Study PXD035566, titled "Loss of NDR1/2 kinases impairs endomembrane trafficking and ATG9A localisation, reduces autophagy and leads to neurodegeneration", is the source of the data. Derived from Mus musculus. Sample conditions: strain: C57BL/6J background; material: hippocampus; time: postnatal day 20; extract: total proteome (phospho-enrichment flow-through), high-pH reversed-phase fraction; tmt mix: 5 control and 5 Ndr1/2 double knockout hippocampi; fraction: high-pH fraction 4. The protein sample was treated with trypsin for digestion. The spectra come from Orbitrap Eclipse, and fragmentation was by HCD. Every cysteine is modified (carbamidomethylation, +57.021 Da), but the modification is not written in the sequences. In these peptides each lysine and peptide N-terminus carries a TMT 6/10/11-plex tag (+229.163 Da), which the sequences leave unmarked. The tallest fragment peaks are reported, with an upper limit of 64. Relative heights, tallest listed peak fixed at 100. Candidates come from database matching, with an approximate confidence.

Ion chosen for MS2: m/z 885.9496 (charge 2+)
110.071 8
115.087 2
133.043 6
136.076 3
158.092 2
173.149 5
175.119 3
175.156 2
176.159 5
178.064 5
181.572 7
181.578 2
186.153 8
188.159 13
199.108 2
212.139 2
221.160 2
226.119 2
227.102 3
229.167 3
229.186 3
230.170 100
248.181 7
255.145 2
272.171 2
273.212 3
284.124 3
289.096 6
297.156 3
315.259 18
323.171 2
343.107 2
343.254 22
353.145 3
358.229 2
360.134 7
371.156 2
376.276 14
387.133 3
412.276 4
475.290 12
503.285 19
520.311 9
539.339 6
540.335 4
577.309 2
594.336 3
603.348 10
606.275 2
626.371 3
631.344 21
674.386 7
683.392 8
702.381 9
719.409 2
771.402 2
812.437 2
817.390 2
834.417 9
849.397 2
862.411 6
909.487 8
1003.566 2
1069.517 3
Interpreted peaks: y1 +K 376.276; y2 +Y 539.339; y3 +S 626.371; y4 +G 683.392; y5 +E 812.437; y6 +P 909.487; y7 +C 1069.517; b1 +L 343.254; b2 +C 503.285; b3 +Q 631.344; b4 +A 702.381; b5 +C 862.411; a1 315.259; a2 475.290; a3 603.348; a4 674.386; a5 834.417; int PEG 284.124; int CQA 360.134; int PEGS 371.156; int CPE 387.133; immonium C(cam) 133.043; immonium Y 136.076; whole tag 230.170
Leading candidate: LCQACPEGSYK
Confidence: 99%
Lower-ranked matches: nothing close
Formula: C70[13C]8H125N17[15N]2O23S2
Error: +0.0 ppm
Cleavages seen: 10 of 10
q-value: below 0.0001
Observed mass: 1769.885 Da